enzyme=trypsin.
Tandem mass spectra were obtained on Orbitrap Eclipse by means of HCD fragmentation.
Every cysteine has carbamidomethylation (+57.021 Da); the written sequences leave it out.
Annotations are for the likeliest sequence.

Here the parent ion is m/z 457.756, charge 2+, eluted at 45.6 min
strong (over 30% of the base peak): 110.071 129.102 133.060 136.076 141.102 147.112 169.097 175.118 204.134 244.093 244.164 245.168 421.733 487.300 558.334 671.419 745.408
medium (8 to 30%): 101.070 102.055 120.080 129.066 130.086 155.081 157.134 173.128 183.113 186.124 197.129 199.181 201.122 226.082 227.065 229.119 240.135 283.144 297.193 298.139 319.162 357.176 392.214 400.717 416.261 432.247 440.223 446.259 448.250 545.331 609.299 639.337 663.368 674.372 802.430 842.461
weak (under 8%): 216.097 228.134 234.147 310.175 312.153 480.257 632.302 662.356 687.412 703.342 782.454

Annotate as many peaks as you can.
101.070 = immonium Q | 175.118 = y1 | 216.097 = a2 | 226.082 = b2-H2O | 227.065 = b2-NH3 | 244.093 = b2 | 357.176 = b3 | 416.261 = y3 | 487.300 = y4 | 558.334 = y5 | 609.299 = b6-H2O | 671.419 = y6 | 782.454 = y7-NH3

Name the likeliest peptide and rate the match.
1) DQLAAQIR	very strong, 99%

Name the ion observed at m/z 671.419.
The ion y6 gives the peak at m/z 671.419; it corresponds to the last 6 residues (LAAQIR), charge 1+.

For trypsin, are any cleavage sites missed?
None were missed.

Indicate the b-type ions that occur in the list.
b2 and b3.